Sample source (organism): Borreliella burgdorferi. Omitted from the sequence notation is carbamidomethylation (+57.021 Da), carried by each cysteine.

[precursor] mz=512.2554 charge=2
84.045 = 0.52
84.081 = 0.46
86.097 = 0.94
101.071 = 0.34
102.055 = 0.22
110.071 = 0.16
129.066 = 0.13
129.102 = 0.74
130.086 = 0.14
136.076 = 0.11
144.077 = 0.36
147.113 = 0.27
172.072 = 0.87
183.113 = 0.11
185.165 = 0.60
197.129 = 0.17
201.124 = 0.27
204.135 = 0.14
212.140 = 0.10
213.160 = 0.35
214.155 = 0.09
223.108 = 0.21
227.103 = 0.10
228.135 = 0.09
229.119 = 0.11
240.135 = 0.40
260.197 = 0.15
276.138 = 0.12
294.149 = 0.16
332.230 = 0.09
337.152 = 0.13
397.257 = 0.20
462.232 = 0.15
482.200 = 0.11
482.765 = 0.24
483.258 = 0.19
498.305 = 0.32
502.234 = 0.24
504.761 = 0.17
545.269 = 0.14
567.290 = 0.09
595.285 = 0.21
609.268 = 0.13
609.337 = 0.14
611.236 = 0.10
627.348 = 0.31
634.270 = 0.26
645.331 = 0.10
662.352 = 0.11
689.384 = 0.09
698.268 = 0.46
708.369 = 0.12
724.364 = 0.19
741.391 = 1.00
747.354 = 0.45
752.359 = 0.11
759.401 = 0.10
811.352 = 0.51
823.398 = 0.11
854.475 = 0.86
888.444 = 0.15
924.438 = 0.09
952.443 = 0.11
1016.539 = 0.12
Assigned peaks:
- y1, 147.113
- y2, 294.149
- y5, 611.236
- y6, 698.268
- y7, 811.352
- y8, 924.438
- b2, 213.160
- y1-H2O, 129.102
- y1-NH3, 130.086
- y2-H2O, 276.138
- y6-CH4SO, 634.270
- y7-CH4SO, 747.354
- a2, 185.165
- imm K-NH3, 84.081
- imm L/I, 86.097
Ranking:
* VLISDSDM[Oxidation]K [almost certain, 99%]
Molecular formula: C42H74N10O17S
Bond coverage: 6 of 8